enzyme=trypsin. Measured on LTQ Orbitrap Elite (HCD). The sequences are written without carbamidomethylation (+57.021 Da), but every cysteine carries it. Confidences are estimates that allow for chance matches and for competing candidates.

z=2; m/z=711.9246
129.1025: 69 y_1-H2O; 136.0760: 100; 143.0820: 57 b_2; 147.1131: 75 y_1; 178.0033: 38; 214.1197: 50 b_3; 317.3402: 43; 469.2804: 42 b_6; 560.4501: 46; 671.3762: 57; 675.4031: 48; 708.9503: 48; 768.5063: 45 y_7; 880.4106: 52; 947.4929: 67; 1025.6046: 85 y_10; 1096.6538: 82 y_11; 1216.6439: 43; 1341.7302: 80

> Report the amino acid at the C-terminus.
That is lysine (K).

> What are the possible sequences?
1) AAALAAADARIPLAK [0.99]

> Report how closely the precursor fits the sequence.
A theoretical m/z of 711.9250 puts the error at -0.6 ppm.

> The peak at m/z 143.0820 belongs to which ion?
m/z 143.0820 is assigned as b_2, that is, the first 2 residues (AA), charge 1+.

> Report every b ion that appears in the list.
b2, b3 and b6.

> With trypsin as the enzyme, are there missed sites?
1 found, after R10.